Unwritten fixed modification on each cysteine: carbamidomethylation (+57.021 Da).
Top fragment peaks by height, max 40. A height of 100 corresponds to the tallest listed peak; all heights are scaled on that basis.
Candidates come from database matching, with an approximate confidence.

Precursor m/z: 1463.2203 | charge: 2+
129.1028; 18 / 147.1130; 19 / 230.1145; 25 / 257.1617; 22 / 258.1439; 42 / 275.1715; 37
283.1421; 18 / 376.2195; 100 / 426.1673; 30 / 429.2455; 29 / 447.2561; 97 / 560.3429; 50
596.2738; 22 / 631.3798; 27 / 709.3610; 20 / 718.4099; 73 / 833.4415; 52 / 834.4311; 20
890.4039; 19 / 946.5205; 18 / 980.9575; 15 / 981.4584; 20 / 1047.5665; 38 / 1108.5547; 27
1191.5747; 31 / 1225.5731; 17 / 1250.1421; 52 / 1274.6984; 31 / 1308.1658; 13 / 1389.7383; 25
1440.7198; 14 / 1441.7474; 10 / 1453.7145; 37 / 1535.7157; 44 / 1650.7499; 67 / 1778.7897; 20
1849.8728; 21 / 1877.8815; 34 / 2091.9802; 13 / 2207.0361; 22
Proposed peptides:
* YFDLGLPNRDQTDDQVTIDSALATQK picked at isotope +1 (prob. 0.90)
PTMs: none
Share of listed intensity explained: 93%
Bonds covered: 17 of 25
Stretches of unproven order: Y1-D3, L4-G5, P7-D10, Q11-D13
Peak identities: y3 = 376.2195, y4 = 447.2561, y7 = 718.4099, b14 = 1650.7499, y8 = 833.4415, y23++ = 1250.1421, y5 = 560.3429, b13 = 1535.7157, y2-NH3 = 258.1439, y10 = 1047.5665, y2 = 275.1715, precursor-H2O++ = 1453.7145, b16 = 1877.8815, b10 = 1191.5747, y12 = 1274.6984, b3 = 426.1673, y4-H2O = 429.2455, y6 = 631.3798, y20++ = 1108.5547, y13 = 1389.7383, int QT = 230.1145, b19 = 2207.0361, b5 = 596.2738, y2-H2O = 257.1617, a16 = 1849.8728, b17-NH3++ = 981.4584, b6 = 709.3610, b15 = 1778.7897, y1 = 147.1130, y1-H2O = 129.1028, y9 = 946.5205, a2 = 283.1421, b17-H2O++ = 980.9575, b18 = 2091.9802

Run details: Sample: Homo sapiens. Conditions of this sample: material: liver tissue; method: LC-MS/MS, Q Exactive HF. The sample was digested using trypsin. Precursor fragmentation: HCD.